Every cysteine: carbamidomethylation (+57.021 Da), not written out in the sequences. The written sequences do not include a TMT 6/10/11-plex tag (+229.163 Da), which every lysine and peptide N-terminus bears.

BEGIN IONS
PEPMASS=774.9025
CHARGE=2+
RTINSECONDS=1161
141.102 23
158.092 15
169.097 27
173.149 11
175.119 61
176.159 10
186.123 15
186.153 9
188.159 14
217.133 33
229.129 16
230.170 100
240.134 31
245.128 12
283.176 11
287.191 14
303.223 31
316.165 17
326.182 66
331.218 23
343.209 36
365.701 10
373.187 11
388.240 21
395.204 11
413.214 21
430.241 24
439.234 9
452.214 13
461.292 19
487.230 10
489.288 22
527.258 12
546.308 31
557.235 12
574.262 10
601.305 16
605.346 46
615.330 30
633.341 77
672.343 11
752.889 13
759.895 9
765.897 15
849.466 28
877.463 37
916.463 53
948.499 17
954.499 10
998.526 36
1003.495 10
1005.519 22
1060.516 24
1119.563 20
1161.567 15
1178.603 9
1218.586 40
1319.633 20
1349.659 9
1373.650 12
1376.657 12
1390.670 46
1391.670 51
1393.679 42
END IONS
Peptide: TGTGSPFAGNSPAR [0.99]
Mods: only the fixed ones | Elemental formula: C63[13C]4H106N19[15N]O22 | Calculated mass: 1547.7895 Da | Intensity explained: 71% | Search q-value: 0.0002
Matched peaks: 141.102 = int. PA-CO, 158.092 = y1-NH3, 169.097 = int. PA, 175.119 = y1, 217.133 = int. PF-CO, 229.129 = y2-NH3, 230.170 = tag ion, 245.128 = int. PF, 303.223 = a1, 316.165 = int. PFA, 326.182 = y3-NH3, 331.218 = b1, 343.209 = y3, 373.187 = int. PFAG, 388.240 = b2, 413.214 = y4-NH3, 430.241 = y4, 461.292 = a3, 487.230 = int. PFAGN, 489.288 = b3, 527.258 = y5-NH3, 546.308 = b4, 574.262 = int. PFAGNS, 601.305 = y6, 605.346 = a5, 615.330 = b5-H2O, 633.341 = b5, 672.343 = y7, 765.897 = precursor-H2O(2+), 849.466 = a7, 877.463 = b7, 916.463 = y9, 948.499 = b8, 1003.495 = y10, 1005.519 = b9, 1060.516 = y11, 1119.563 = b10, 1161.567 = y12, 1218.586 = y13

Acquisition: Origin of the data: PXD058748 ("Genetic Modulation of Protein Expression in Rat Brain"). Material from Rattus norvegicus was analysed. The sample: material: whole brain. Proteolysis was carried out with trypsin. Recorded with HCD fragmentation (instrument: Orbitrap Fusion).